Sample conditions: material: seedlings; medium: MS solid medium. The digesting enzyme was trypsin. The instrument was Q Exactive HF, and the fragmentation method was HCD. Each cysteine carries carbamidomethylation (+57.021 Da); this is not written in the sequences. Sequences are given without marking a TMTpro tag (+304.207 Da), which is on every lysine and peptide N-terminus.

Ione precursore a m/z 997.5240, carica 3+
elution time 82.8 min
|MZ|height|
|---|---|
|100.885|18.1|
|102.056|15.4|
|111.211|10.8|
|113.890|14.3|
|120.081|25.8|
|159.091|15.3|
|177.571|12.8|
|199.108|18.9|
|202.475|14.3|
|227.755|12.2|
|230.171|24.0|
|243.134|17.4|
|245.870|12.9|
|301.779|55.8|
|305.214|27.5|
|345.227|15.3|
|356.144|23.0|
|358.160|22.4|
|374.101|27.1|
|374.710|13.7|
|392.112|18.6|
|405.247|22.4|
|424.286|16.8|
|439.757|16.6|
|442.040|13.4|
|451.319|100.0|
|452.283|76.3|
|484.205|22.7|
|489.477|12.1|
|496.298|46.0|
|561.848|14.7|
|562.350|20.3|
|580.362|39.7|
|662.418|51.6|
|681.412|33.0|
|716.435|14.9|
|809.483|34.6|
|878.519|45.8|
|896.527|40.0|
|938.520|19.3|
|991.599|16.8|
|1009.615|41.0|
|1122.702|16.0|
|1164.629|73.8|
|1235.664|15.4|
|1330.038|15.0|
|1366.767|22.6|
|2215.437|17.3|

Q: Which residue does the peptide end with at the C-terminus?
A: The residue is lysine (K).

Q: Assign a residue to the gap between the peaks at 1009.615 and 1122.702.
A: Here the gap is 113.087, a match for leucine or isoleucine (L/I) with its residue mass of 113.084.

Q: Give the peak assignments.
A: immonium E (102.06), immonium F (120.08), internal LE (243.13), tag ion (305.21), internal LED (358.16), internal EDM[+15.9949]-H2O (374.10), internal EDM[+15.9949] (392.11), y4^2+ (405.25), a1 (424.29), y1 (451.32), b1 (452.28), internal PEEQ (484.21), y2-H2O (562.35), y2 (580.36), b3 (662.42), y3 (681.41), b4 (809.48), b5-H2O (878.52), b5 (896.53), y5 (938.52), b6-H2O (991.60), b6 (1009.62), b7 (1122.70), y7 (1164.63), y8 (1235.66), b9 (1366.77)

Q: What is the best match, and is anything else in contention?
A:
* FPIFSILEDM[+15.9949]LEAPEEQTEK [99%]

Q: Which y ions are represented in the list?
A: y1, y2, y3, y4, y5, y7 and y8.